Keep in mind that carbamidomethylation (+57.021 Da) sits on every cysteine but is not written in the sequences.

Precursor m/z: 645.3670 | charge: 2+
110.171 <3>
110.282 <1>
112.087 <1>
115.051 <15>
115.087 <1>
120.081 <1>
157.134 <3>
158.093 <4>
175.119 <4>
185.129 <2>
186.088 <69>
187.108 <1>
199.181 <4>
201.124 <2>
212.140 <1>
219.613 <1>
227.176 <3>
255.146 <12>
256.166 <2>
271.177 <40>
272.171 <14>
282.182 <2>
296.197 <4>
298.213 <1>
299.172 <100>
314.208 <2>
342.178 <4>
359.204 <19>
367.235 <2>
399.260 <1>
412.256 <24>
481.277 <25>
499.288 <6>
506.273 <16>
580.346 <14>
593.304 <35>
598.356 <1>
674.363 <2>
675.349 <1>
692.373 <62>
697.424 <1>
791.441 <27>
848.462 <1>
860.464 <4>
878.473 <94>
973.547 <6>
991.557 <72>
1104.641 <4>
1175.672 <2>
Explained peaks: 175.12 (y1 +R); 272.17 (y2 +P); 359.20 (y3 +S); 506.27 (y4 +F); 593.30 (y5 +S); 692.37 (y6 +V); 791.44 (y7 +V); 878.47 (y8 +S); 991.56 (y9 +L); 1104.64 (y10 +I); 1175.67 (y11 +A); 115.05 (b1 +[Carbamyl]-A); 186.09 (b2 +A); 299.17 (b3 +I); 412.26 (b4 +L); 499.29 (b5 +S); 598.36 (b6 +V); 697.42 (b7 +V); 255.15 (y2-NH3); 342.18 (y3-NH3); 674.36 (y6-H2O); 675.35 (y6-NH3); 860.46 (y8-H2O); 973.55 (y9-H2O); 481.28 (b5-H2O); 580.35 (b6-H2O); 158.09 (a2); 271.18 (a3); 157.13 (internal-AI-CO); 185.13 (internal-AI); 187.11 (internal-SV); 199.18 (internal-IL-CO); 201.12 (internal-LS); 227.18 (internal-IL); 296.20 (internal-ILS-H2O); 298.21 (internal-AIL); 314.21 (internal-ILS); 399.26 (internal-LSVV); 112.09 (imm. R-NH3); 120.08 (imm. F)
Likeliest peptide: [Carbamyl]-AAILSVVSFSPR 0.90
Formula: C58H96N16O17
Share of listed intensity explained: 98%
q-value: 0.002
Protein: ZP domain-containing protein-like (LOC116286477, A0A6P8H8V9)
Location: 148-159
Neutral mass: 1288.719 Da

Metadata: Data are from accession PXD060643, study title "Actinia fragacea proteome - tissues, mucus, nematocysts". Species of origin: Actinia fragacea. Recorded for this sample: extract: SDT buffer protein extract, trypsin digest. The enzyme used for digestion was trypsin. Spectra were acquired by HCD fragmentation; the instrument was Q Exactive HF.